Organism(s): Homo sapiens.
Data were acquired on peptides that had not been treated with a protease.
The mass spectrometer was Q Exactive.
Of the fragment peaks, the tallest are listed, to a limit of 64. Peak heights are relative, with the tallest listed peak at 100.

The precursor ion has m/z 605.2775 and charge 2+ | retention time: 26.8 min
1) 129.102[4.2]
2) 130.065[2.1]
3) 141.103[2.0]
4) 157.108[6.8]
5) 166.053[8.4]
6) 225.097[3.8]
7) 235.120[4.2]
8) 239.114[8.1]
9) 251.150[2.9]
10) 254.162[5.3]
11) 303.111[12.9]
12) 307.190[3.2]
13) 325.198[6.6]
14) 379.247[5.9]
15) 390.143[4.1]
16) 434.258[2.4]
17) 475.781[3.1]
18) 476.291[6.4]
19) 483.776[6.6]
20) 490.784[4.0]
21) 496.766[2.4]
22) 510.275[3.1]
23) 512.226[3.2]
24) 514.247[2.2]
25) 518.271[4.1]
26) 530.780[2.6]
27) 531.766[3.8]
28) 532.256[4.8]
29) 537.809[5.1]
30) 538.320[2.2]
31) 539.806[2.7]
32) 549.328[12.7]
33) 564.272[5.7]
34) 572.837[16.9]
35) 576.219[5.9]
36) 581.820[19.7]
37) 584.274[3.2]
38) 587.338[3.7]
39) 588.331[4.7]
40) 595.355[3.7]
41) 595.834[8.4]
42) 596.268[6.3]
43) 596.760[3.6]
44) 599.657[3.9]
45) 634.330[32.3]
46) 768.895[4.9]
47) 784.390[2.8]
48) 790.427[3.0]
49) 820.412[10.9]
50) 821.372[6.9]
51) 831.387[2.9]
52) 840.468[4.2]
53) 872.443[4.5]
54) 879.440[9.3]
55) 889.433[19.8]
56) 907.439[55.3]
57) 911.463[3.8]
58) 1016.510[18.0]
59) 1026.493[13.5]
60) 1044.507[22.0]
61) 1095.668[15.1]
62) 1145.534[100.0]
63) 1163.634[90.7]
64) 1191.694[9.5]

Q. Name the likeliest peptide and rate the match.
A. RPAPPDWSHM(ox) (99%)

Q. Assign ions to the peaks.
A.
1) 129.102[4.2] [n/a]
2) 130.065[2.1] [n/a]
3) 141.103[2.0] [n/a]
4) 157.108[6.8] [n/a]
5) 166.053[8.4] [y1]
6) 225.097[3.8] [n/a]
7) 235.120[4.2] [n/a]
8) 239.114[8.1] [y2-CH4SO]
9) 251.150[2.9] [b5-H2O 2+]
10) 254.162[5.3] [b2]
11) 303.111[12.9] [y2]
12) 307.190[3.2] [b3-H2O]
13) 325.198[6.6] [b3]
14) 379.247[5.9] [n/a]
15) 390.143[4.1] [y3]
16) 434.258[2.4] [n/a]
17) 475.781[3.1] [n/a]
18) 476.291[6.4] [n/a]
19) 483.776[6.6] [n/a]
20) 490.784[4.0] [n/a]
21) 496.766[2.4] [n/a]
22) 510.275[3.1] [n/a]
23) 512.226[3.2] [y4-CH4SO]
24) 514.247[2.2] [b9-NH3 2+]
25) 518.271[4.1] [n/a]
26) 530.780[2.6] [n/a]
27) 531.766[3.8] [n/a]
28) 532.256[4.8] [n/a]
29) 537.809[5.1] [n/a]
30) 538.320[2.2] [n/a]
31) 539.806[2.7] [n/a]
32) 549.328[12.7] [n/a]
33) 564.272[5.7] [n/a]
34) 572.837[16.9] [n/a]
35) 576.219[5.9] [y4]
36) 581.820[19.7] [n/a]
37) 584.274[3.2] [n/a]
38) 587.338[3.7] [n/a]
39) 588.331[4.7] [n/a]
40) 595.355[3.7] [n/a]
41) 595.834[8.4] [n/a]
42) 596.268[6.3] [prec-H2O 2+]
43) 596.760[3.6] [prec-NH3 2+]
44) 599.657[3.9] [n/a]
45) 634.330[32.3] [b6]
46) 768.895[4.9] [n/a]
47) 784.390[2.8] [n/a]
48) 790.427[3.0] [n/a]
49) 820.412[10.9] [b7]
50) 821.372[6.9] [n/a]
51) 831.387[2.9] [n/a]
52) 840.468[4.2] [n/a]
53) 872.443[4.5] [n/a]
54) 879.440[9.3] [n/a]
55) 889.433[19.8] [b8-H2O]
56) 907.439[55.3] [b8]
57) 911.463[3.8] [n/a]
58) 1016.510[18.0] [a9]
59) 1026.493[13.5] [b9-H2O]
60) 1044.507[22.0] [b9]
61) 1095.668[15.1] [n/a]
62) 1145.534[100.0] [n/a]
63) 1163.634[90.7] [n/a]
64) 1191.694[9.5] [n/a]

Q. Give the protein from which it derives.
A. HIRA-interacting protein 3 (HIRIP3, Q9BW71), residues 536 to 545.

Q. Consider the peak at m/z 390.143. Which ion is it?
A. m/z 390.143 represents y3, namely the last 3 residues (SHM), charge 1+.